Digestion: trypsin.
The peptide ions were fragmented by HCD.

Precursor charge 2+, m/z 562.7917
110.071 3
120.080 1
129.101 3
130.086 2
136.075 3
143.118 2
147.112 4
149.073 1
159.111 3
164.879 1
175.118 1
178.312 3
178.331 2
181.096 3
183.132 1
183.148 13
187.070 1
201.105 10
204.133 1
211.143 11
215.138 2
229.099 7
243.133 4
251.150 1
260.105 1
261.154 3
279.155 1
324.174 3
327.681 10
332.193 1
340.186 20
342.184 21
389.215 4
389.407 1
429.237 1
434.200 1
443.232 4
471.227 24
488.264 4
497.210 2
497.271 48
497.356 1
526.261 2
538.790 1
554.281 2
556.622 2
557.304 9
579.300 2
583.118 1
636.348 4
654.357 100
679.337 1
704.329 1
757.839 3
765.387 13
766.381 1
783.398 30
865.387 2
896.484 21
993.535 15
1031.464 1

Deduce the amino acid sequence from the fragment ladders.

The precursor at m/z 562.7917, charge 2+, has a neutral mass of 1123.569 Da.

y ladder from the C-terminus, baseline water + proton = 19.018:
y1 147.112: +128.094 = K
y2 204.133: +57.021 = G
y3 261.154: +57.021 = G
y4 332.193: +71.039 = A
y5 389.215: +57.022 = G
y7 557.304: +168.089 = perhaps A + P (order unknown)
y8 654.357: +97.053 = P
y9 783.398: +129.041 = E
y10 896.484: +113.086 = L/I
y11 993.535: +97.051 = P
From the final y ion to the full peptide (MH+): 131.04 = M

The b ions, taken from the N-terminus, build up from a proton (1.007):
b2 229.099: +228.092 = perhaps D + L/I, or E + V, or M + P, or N + N (order unknown)
b3 342.184: +113.085 = L/I
b4 471.227: +129.043 = E

The steps fix MPLEP[168.089]GAGGK, where a mass stands for residues that they leave open. L is written for L/I.

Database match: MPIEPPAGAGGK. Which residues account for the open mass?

PA weighs 168.090, for the gap of 168.089.
Its calculated mass is 1123.570 Da, and the precursor gives 1123.569.

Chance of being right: 0.99
Fragment assignments: 654.357 = y8, 497.271 = y11^2, 783.398 = y9, 471.227 = b4, 342.184 = b3, 896.484 = y10, 340.186 = internal PIE, 993.535 = y11, 183.148 = internal PI-CO, 765.387 = y9-H2O, 211.143 = internal PI, 201.105 = a2, 327.681 = y8^2, 557.304 = y7, 229.099 = b2, 243.133 = internal IE, 443.232 = a4, 147.112 = y1, 488.264 = y11-H2O^2, 389.215 = y5, 129.101 = y1-H2O, 324.174 = b3-H2O, 261.154 = y3, 130.086 = y1-NH3, 215.138 = internal IE-CO, 554.281 = precursor-NH3^2, 204.133 = y2, 332.193 = y4, 279.155 = y7^2